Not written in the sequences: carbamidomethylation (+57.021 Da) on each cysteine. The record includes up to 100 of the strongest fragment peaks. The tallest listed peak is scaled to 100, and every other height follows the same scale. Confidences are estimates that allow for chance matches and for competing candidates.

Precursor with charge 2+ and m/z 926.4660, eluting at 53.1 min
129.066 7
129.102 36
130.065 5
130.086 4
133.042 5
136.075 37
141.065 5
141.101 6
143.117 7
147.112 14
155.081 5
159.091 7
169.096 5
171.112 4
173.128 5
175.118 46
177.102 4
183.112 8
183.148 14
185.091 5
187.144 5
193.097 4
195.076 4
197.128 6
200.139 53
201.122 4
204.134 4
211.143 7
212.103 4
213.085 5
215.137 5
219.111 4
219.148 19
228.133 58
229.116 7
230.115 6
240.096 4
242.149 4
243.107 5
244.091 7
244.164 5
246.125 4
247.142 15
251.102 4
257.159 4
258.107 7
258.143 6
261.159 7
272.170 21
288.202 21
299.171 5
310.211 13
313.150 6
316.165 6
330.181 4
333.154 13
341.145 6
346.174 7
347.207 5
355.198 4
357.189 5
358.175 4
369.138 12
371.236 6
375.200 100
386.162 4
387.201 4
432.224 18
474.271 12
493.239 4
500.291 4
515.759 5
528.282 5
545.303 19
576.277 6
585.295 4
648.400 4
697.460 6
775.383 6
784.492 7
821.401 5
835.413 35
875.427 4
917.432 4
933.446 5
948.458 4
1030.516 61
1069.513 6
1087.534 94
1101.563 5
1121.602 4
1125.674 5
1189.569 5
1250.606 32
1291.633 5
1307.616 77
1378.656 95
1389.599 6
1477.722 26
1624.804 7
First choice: NLFVAGYGPGTTEQELR (prob. 99%)
PTMs: none
Chemical formula: C82H126N22O27
Calculated mass: 1850.9163 Da
Precursor error: +0.6 ppm
Share of listed intensity explained: 66%
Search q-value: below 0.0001
Protein: Uncharacterized protein (PHATRDRAFT_34096, B7FUQ4)
Organism: Phaeodactylum tricornutum
Peak assignments:
y1 175.118
y2 288.202
y6 775.383
y8 933.446
y9 1030.516
y9++ 515.759
y10 1087.534
y11 1250.606
y13 1378.656
y14 1477.722
y15 1624.804
b2 228.133
b3 375.200
b4 474.271
b5 545.303
b13 1307.616
y10-H2O 1069.513
b3-H2O 357.189
b3-NH3 358.175
b5-NH3 528.282
b6-NH3 585.295
a2 200.139
a3 347.207
int AG 129.066
int VA-CO 143.117
int GP 155.081
int VA 171.112
int GPG 212.103
int FV-CO 219.148
int EQ-CO 230.115
int EQ-H2O 240.096
int FV 247.142
int EQ 258.107
int LF 261.159
int GPGT 313.150
Y immonium 136.075

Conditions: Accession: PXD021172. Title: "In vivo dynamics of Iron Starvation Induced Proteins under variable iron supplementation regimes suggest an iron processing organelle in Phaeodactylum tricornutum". Organism of origin: Phaeodactylum tricornutum. Enzymatic digestion was performed using trypsin. The instrument in this experiment was Q Exactive Plus.